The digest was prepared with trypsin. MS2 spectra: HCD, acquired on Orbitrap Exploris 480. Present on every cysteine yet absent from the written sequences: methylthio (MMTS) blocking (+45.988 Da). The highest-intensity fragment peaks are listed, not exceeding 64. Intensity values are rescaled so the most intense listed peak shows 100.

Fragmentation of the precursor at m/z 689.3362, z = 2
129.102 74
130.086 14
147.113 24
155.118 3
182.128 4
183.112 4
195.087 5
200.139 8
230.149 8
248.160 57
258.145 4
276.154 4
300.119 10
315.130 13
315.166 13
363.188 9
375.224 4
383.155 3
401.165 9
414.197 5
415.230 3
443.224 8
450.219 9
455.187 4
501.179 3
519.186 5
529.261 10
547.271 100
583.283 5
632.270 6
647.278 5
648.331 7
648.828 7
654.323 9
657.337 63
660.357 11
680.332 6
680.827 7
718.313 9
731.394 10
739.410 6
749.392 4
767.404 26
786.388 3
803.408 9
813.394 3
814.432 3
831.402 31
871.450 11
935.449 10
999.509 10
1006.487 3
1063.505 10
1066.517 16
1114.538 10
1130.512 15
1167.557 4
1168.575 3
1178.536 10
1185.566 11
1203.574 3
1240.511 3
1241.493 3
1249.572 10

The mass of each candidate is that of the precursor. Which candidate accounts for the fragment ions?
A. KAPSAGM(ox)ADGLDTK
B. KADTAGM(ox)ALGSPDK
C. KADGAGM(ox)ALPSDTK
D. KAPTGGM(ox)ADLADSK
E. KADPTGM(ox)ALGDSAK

Option C: KADGAGM(ox)ALPSDTK.

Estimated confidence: 99%
Annotated peaks: y1 (147.113), y2 (248.160), y3 (363.188), y4 (450.219), y5 (547.271), y6 (660.357), y7 (731.394), y9 (935.449), y10 (1006.487), y11 (1063.505), y12 (1178.536), y13 (1249.572), b2 (200.139), b3 (315.166), b5 (443.224), b7 (647.278), b8 (718.313), b9 (831.402), b12 (1130.512), y1-H2O (129.102), y1-NH3 (130.086), y2-H2O (230.149), y5-H2O (529.261), y8-CH4SO (814.432), y9-CH4SO (871.450), y11-CH4SO (999.509), y12-CH4SO (1114.538), y13-CH4SO (1185.566), b2-H2O (182.128), b2-NH3 (183.112), b7-CH4SO (583.283), b8-CH4SO (654.323), b9-CH4SO (767.404), b9-H2O (813.394), b12-CH4SO (1066.517), b13-CH4SO (1167.557), a5 (415.230), a9 (803.408), precursor-CH4SO(2+) (657.337), precursor-H2O(2+) (680.332), precursor-NH3(2+) (680.827), int. PSD (300.119), int. ADGA (315.130), int. PSDT (401.165)